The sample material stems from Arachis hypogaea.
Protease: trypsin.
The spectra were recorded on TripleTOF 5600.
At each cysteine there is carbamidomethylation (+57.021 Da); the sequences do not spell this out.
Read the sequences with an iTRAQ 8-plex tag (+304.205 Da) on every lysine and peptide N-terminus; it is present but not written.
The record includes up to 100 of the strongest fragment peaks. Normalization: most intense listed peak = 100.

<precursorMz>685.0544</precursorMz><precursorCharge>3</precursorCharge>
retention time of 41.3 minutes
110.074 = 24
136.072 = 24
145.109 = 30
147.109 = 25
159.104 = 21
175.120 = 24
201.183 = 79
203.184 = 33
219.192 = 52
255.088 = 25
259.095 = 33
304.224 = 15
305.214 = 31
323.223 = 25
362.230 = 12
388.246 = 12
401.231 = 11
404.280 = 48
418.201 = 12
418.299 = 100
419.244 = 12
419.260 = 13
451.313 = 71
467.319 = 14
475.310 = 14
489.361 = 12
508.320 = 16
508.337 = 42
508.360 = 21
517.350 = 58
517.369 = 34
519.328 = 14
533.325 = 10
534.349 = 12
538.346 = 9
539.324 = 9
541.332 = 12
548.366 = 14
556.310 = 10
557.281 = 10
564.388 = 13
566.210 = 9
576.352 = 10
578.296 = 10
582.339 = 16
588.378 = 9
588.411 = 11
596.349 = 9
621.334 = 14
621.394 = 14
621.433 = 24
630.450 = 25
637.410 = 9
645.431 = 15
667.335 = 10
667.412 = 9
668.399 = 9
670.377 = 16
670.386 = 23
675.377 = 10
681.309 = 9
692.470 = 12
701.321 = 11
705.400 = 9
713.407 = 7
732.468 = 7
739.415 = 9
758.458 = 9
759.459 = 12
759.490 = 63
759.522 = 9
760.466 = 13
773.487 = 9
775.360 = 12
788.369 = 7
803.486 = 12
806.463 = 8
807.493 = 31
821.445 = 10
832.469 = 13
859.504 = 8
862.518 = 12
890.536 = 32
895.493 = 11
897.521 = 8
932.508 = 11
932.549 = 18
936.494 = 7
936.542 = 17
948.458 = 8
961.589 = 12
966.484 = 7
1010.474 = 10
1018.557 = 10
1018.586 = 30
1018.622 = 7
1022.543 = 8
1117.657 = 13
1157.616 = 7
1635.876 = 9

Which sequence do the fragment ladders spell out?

The precursor at m/z 685.0544, charge 3+, has a neutral mass of 2052.141 Da.

Here is the y series, read from the C-terminus and starting from water plus a proton (19.018):
y1 451.313: +432.295 = K(+304.21)
y2 508.337: +57.024 = G
y3 621.433: +113.096 = L/I
y4 692.470: +71.037 = A
y5 807.493: +115.023 = a mass that would fit D
y6 936.542: +129.049 = E
From the last y ion up to MH+: 1116.61 = a gap of unknown composition

From the N-terminus, the b series, with one proton (1.007) as its origin:
b1 418.299: +417.292 = L/I with the terminal +304.21
b2 517.369: +99.070 = V
b3 630.450: +113.081 = L/I
b4 759.490: +129.040 = E
b5 890.536: +131.046 = M
b(n) 1018.586: +128.050 = a gap that could be Q, or A + G
b(n) 1117.657: +99.071 = V

What the steps support is LVLEM[gap 128.050]VE[gap 115.023]ALGK; they leave the rest open. L stands for leucine or isoleucine, which have the same mass.

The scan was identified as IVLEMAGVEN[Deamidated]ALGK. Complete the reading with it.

128.050 = AG (calculated 128.059)
115.023 = N[Deamidated] (calculated 115.027)
Peptide mass: 2052.175 Da (calculated).

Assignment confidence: confident
Peak annotations:
418.299  b1
451.313  y1
759.490  b4
508.337  y2
517.369  b2
890.536  b5
305.214  whole tag
807.493  y5
1018.586  b7
630.450  b3
621.433  y3
936.542  y6
582.339  y9(2+)
1117.657  b8
489.361  a2
692.470  y4
1635.876  y13